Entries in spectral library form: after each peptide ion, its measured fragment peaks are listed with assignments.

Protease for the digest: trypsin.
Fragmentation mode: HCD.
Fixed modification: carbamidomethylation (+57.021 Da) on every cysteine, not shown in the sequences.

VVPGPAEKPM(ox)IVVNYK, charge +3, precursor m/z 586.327
* 129.102: 100 y1-H2O
* 171.149: 83 a2
* 136.076: 76 immonium Y
* 155.081: 72
* 127.087: 62
* 147.113: 46 y1
* 240.134: 40
* 310.175: 37 y2
* 915.527: 37 y8-CH4SO
* 130.086: 32 y1-NH3
* 424.218: 31 y3
* 298.139: 30 PAE internal
* 226.119: 27 GPA internal
* 979.527: 27 y8
* 169.097: 26
* 355.160: 24 GPAE internal
* 199.144: 22 b2
* 175.119: 20
* 141.102: 19
* 523.288: 17 y4
* 191.117: 17
* 245.095: 15
* 622.354: 14 y5
* 258.145: 14
* 457.246: 13 PM(ox)IV internal
* 407.190: 12 y3-NH3
* 468.922: 12
* 452.213: 12 PGPAE internal
* 358.178: 12 PM(ox)I internal
* 250.118: 12
* 731.390: 11 y13(2+)
* 327.164: 10
* 654.352: 10 y11(2+)
* 295.176: 10
* 580.310: 10 PGPAEK internal
* 323.170: 9 PGPA internal
* 699.395: 9 y13-CH4SO(2+)
* 426.231: 9 PAEK internal
* 181.096: 9
* 554.318: 9 y9(2+)
* 214.118: 8
* 490.268: 8 y8(2+)
* 252.134: 8 PGP internal
* 198.123: 8
* 393.252: 8
* 917.542: 7
* 219.112: 7
* 735.443: 7 y6
* 292.165: 6 y2-H2O
* 208.107: 6
* 305.181: 6
* 276.155: 6
* 143.117: 6
* 702.882: 6 y12(2+)
* 505.283: 6
* 882.477: 6 y7
* 818.475: 6 y7-CH4SO
* 313.187: 6 VVN internal
* 153.101: 6
* 456.254: 5
* 243.133: 5
* 213.159: 5
* 670.884: 5 y12-CH4SO(2+)
* 671.375: 5
How sure: very high

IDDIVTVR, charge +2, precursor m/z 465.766
* 86.097: 100 immonium L/I
* 120.081: 45
* 72.081: 29 immonium V
* 70.066: 27
* 136.076: 25
* 175.119: 19 y1
* 84.081: 16
* 110.071: 16
* 129.102: 15
* 219.149: 10
* 201.123: 10 a2
* 319.172: 7
* 84.045: 7
* 183.149: 7
* 147.113: 6
* 207.113: 6
* 74.061: 6 immonium T
* 702.414: 5 y6
* 474.303: 5 y4
* 158.092: 5 y1-NH3
* 170.060: 5
* 229.117: 5 b2
* 486.292: 5
* 102.055: 5
* 173.128: 5
* 130.086: 5
* 817.441: 5 y7
* 183.113: 5
* 344.144: 5 b3
* 143.118: 4
* 587.388: 4 y5
* 682.313: 4
* 69.070: 4
* 199.180: 4
* 211.143: 4
* 101.071: 3
* 127.087: 3
* 112.087: 3 immonium R-NH3
* 87.056: 3
* 115.087: 3
* 375.234: 2 y3
* 116.071: 2
* 159.092: 2
* 258.143: 2
* 276.154: 2
* 185.164: 2
* 257.161: 2 y2-NH3
* 88.040: 2 immonium D
* 244.164: 2
* 157.133: 2
* 197.128: 2
* 288.203: 2
* 104.017: 2
* 215.138: 2
* 187.144: 2
* 247.144: 2
* 535.245: 2
* 358.206: 2 y3-NH3
* 141.102: 2
* 187.086: 2
* 171.112: 2
* 200.139: 1
* 169.134: 1
* 228.134: 1
How sure: very high